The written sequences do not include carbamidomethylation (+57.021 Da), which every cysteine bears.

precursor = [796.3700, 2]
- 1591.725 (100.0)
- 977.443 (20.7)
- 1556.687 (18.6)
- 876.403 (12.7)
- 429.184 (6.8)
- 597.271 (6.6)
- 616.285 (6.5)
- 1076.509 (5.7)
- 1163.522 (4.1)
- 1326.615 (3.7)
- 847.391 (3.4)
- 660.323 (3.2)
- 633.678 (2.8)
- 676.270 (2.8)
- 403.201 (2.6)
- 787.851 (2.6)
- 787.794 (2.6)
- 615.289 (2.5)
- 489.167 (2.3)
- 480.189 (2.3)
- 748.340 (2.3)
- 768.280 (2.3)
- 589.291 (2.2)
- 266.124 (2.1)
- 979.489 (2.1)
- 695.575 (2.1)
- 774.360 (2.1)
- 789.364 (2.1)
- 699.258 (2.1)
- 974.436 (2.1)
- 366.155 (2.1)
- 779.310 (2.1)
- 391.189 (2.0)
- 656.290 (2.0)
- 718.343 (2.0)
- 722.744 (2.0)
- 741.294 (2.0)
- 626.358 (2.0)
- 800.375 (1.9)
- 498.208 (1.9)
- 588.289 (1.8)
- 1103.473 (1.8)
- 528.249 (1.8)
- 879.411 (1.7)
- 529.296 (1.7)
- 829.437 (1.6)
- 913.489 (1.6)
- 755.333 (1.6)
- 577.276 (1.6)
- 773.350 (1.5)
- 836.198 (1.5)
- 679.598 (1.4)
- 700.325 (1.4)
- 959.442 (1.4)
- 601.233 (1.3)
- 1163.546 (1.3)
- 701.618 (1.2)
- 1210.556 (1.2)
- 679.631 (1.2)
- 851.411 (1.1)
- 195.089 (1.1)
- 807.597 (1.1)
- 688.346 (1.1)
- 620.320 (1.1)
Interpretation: GHAYSVTGAEEVESR
Reliability: 0.99
Modifications: none
Precursor mass error: -1.2 ppm
Bond coverage: 9 of 14
Protein match: Calpain-2 catalytic subunit (CAPN2, Q27971)
Neutral mass: 1590.725 Da
Fragment annotation: b2 = 195.089 | b3 = 266.124 | y3 = 391.189 | b4 = 429.184 | b5-H2O = 498.208 | b6-H2O = 597.271 | b6 = 615.289 | y6 = 748.340 | b8-H2O = 755.333 | b8 = 773.350 | precursor-NH3(2+) = 787.851 | y8 = 876.403 | y9-H2O = 959.442 | y9 = 977.443 | y10 = 1076.509 | y11 = 1163.546 | y12 = 1326.615 | precursor = 1591.725

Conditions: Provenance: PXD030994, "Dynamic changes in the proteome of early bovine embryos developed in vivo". The sample derives from Bos taurus. The study follows proteome changes across preimplantation development of bovine embryos produced in vivo in superovulated, inseminated donor cows. Pools of embryos at successive stages (8-12 cell, morula, compact morula, blastocyst in these runs) were compared by label-free spectral counting, with pairwise comparisons between consecutive stages. Sample details: strain: Holstein (donor dams); material: pooled embryos; setting: developed in vivo; time: blastocyst. Enzymatic digestion was performed using trypsin. Spectra were acquired on timsTOF Pro.